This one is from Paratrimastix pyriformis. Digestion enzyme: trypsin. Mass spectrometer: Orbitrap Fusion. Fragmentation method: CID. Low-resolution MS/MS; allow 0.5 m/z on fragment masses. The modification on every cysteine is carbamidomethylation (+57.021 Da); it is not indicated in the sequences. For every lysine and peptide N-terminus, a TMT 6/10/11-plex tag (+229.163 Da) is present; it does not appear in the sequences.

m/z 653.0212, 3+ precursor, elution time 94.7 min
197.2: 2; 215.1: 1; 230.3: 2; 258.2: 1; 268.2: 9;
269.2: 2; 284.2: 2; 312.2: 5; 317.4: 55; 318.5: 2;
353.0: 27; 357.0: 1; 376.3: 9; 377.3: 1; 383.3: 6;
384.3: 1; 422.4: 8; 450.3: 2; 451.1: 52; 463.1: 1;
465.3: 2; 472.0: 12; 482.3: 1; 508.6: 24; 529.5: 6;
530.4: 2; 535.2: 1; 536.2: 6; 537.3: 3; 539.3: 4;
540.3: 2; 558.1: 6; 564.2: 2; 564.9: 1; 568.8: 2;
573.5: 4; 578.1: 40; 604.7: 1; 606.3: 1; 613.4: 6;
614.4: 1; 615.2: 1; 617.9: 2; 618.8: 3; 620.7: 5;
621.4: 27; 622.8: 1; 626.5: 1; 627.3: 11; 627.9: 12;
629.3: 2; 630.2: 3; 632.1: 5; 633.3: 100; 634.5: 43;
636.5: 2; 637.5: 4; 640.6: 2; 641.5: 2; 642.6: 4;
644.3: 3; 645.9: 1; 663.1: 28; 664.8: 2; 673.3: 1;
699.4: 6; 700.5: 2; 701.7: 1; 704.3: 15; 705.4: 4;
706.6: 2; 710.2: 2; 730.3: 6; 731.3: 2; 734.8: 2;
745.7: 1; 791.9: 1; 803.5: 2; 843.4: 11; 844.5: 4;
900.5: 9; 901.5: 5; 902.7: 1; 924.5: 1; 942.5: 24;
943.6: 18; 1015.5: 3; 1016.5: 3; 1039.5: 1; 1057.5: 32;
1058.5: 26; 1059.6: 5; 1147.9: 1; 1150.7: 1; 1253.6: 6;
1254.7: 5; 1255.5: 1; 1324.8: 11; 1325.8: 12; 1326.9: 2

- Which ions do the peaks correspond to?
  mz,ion
376.3,y1
536.2,y2
633.3,y3
317.4,y3(2+)
704.3,y4
353.0,y4(2+)
900.5,y6
451.1,y6(2+)
1015.5,y7
508.6,y7(2+)
558.1,y8(2+)
730.3,b5
843.4,b6
422.4,b6(2+)
942.5,b7
472.0,b7(2+)
1057.5,b8
529.5,b8(2+)
578.1,b9(2+)
1253.6,b10
627.3,b10(2+)
1324.8,b11
663.1,b11(2+)
568.8,b9-H2O(2+)
377.3,y1 iso1
537.3,y2 iso1
634.5,y3 iso1
705.4,y4 iso1
731.3,b5 iso1
844.5,b6 iso1
901.5,y6 iso1
943.6,b7 iso1
1058.5,b8 iso1
1254.7,b10 iso1

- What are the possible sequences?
  QAEDGLVDPVAPCK [very high]

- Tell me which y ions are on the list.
  y1, y2, y3, y4, y6, y7 and y8.

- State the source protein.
  Major facilitator superfamily protein (PAPYR_8527, A0ABQ8UD37), residues 201 to 214.

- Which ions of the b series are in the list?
  b5, b6, b7, b8, b9, b10 and b11.

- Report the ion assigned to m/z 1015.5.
  m/z 1015.5 = y7; the last 7 residues (DPVAPCK), charge 1+.